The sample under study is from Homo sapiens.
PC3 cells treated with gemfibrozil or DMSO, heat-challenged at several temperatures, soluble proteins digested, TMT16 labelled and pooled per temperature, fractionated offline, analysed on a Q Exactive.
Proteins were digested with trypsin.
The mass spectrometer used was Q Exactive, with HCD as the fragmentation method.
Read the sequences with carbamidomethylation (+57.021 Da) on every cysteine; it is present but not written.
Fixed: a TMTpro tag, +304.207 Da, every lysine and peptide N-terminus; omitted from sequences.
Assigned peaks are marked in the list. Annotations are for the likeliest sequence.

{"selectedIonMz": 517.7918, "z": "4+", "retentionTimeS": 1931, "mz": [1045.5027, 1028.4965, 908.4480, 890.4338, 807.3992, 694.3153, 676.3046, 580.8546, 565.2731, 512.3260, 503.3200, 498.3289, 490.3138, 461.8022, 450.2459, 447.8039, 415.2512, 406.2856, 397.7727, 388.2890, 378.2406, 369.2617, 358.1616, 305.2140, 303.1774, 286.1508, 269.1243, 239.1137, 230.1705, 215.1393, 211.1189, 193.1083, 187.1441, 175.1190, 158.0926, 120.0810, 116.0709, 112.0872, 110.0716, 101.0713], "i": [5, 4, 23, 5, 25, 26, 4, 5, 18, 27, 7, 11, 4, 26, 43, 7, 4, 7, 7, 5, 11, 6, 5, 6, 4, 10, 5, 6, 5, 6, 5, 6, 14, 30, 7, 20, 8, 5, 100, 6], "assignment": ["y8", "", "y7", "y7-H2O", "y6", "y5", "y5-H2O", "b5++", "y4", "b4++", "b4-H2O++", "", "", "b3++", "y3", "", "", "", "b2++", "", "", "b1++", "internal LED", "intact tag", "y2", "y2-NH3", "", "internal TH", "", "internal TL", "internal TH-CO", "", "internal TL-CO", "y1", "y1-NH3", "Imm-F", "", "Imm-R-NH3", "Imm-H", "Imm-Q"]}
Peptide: KGQTHTLEDFQR, probability 99%
Modifications: only the fixed ones; Chemical formula: C78[13C]14H148N22[15N]4O27; Monoisotopic mass: 2067.1358 Da; Precursor error: +1.1 ppm; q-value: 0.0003; Species: Homo sapiens